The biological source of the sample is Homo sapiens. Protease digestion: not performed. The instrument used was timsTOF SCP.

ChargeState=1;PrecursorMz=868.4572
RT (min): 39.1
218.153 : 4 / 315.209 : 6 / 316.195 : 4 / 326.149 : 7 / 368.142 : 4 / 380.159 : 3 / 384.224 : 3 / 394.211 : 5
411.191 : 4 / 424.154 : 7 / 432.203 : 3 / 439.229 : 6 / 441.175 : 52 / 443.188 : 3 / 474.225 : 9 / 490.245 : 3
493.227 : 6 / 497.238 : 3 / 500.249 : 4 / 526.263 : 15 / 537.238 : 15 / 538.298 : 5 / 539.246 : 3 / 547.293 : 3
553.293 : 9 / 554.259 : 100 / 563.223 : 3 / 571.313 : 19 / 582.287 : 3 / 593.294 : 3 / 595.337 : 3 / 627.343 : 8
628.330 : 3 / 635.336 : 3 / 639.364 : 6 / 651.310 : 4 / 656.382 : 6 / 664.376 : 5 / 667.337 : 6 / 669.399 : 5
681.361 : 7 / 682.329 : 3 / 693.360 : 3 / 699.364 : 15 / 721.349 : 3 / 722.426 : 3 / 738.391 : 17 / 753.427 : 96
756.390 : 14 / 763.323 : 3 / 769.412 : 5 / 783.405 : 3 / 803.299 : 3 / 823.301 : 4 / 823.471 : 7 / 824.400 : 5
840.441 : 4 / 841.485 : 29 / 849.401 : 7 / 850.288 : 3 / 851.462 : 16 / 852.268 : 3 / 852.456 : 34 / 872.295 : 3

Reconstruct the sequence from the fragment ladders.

Precursor m/z 868.4572, charge 1+, neutral mass 867.450 Da.

From a start of water plus a proton (19.018), the y ions read from the C-terminal end:
y2 218.153: +199.135 = a mass that would fit A + K
y3 315.209: +97.056 = P
y 656.382: +341.173 = a gap, not read here
y 753.427: +97.045 = P
Gap between the last y ion and the whole peptide (MH+): 115.03 = D

In the b series, reading runs from the N-terminus and begins at a proton (1.007):
b 441.175: +440.168 = a gap, not read here
b 554.259: +113.084 = L/I
b 651.310: +97.051 = P
Spacing between the final b ion and MH+ minus water: 199.14 = a mass that would fit A + K

Between the cleavages of b 441.175 and y 656.382, by the precursor mass: 228.09 = a mass that would fit D + L/I, or E + V, or M + P, or N + N

Together the steps give DP<228.09>LP<199.135>, with each open stretch written as its mass. Mass does not tell L from I, so L stands for either.

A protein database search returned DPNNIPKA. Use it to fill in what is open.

- NN: calculated 228.086, observed 228.09
- KA: calculated 199.132, observed 199.135
Peptide mass: 867.445 Da (calculated).

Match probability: 0.99
Explained peaks:
218.153	y2
315.209	y3
656.382	y6
753.427	y7
441.175	b4
554.259	b5
651.310	b6
639.364	y6-NH3
424.154	b4-NH3
537.238	b5-NH3
526.263	a5
326.149	int(PNN)
439.229	int(PNNI)
664.376	int(PNNIPK)